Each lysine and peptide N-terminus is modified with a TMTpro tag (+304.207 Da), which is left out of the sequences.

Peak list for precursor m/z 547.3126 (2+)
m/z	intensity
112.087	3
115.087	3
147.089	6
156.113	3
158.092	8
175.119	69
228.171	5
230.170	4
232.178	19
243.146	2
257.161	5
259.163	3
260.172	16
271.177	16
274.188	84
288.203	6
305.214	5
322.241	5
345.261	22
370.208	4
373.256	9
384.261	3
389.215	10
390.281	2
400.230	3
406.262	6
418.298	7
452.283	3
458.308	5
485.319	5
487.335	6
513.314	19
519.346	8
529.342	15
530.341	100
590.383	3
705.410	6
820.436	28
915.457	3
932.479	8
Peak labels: 112.087: imm R-NH3, 158.092: y1-NH3, 175.119: y1, 257.161: y2-NH3, 274.188: y2, 305.214: whole tag, 389.215: y3, 406.262: b1, 519.346: b2, 590.383: b3, 705.410: b4, 820.436: b5
Proposed peptide: TLADDVR
Posterior probability: 99%
Mods: only the fixed ones
Elemental formula: C40[13C]7H81N11[15N]2O16
Precursor error: +0.6 ppm
Explained intensity: 44%
Cleavages seen: 6 of 6
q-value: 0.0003
Source protein: Protein diaphanous homolog 2 (Diaph2, K4PWM5)
Residues: 53-59
Precursor neutral mass: 1092.611 Da
Order not shown by the fragments: none

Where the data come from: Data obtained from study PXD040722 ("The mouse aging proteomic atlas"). The sample was taken from Mus musculus. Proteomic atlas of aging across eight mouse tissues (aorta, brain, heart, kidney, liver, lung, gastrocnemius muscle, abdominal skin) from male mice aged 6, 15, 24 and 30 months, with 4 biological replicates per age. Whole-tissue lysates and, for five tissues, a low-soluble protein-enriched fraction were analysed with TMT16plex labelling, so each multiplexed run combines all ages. Tissue pulverised in liquid nitrogen; whole-tissue lysate in Laemmli buffer or low-soluble fraction after SDS/water washes; S-Trap trypsin digestion, TMT16plex labelling, high-pH RP fractionation; nano-LC C18 on Orbitrap Fusion Lumos, positive DDA. The sample: strain: C57BL/6J; genotype: wild type; mixed in run: ages 6, 15, 24 and 30 months. Proteins were digested with trypsin. Instrument used: Orbitrap Fusion Lumos.